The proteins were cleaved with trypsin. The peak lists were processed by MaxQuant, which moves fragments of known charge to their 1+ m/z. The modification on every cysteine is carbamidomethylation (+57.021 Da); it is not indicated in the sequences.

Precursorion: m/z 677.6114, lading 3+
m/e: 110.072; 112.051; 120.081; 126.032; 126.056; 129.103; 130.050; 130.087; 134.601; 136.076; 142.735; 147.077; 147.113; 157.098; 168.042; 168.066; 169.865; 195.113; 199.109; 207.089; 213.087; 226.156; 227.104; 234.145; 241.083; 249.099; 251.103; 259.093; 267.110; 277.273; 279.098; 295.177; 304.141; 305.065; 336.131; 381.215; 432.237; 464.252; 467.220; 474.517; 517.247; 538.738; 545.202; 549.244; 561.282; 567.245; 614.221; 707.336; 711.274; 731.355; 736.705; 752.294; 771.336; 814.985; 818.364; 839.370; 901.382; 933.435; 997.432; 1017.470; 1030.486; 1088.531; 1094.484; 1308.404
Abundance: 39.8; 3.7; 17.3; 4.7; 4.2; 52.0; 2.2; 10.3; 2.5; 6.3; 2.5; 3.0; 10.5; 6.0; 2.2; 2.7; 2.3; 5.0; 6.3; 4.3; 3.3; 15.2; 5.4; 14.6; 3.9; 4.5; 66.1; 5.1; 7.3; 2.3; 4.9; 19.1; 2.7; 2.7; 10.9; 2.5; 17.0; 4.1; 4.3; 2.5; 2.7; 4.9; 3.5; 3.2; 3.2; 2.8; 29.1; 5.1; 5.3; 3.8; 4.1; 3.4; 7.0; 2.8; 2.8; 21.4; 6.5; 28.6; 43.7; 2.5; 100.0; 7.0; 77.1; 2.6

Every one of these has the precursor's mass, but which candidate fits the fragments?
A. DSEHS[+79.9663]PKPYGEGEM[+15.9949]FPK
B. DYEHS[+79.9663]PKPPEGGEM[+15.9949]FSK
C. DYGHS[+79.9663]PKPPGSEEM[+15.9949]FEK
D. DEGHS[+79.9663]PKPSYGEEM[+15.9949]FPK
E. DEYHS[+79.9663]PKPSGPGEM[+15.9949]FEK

B fits best.

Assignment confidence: confident
Fragment annotation:
Imm-H: 110.072
Imm-F: 120.081
y1-H2O: 129.103
y1-NH3: 130.087
Imm-Y: 136.076
y1: 147.113
internal-PP: 195.113
internal-PE-CO: 199.109
internal-PK: 226.156
internal-PE: 227.104
y2: 234.145
internal-EH-H2O: 249.099
a2: 251.103
internal-EH: 267.110
b2: 279.098
internal-HS[+79.9663]: 305.065
y3: 381.215
y4-CH4SO: 464.252
b9-H3PO4^2+: 517.247
y10-H2O^2+: 538.738
b4: 545.202
internal-PPEGGE: 567.245
b5-H3PO4: 614.221
y7-CH4SO: 707.336
b6-H3PO4: 711.274
b13^2+: 752.294
y7: 771.336
b7-H3PO4: 839.370
y9-CH4SO: 933.435
y9: 997.432
y10-CH4SO: 1030.486
y10: 1094.484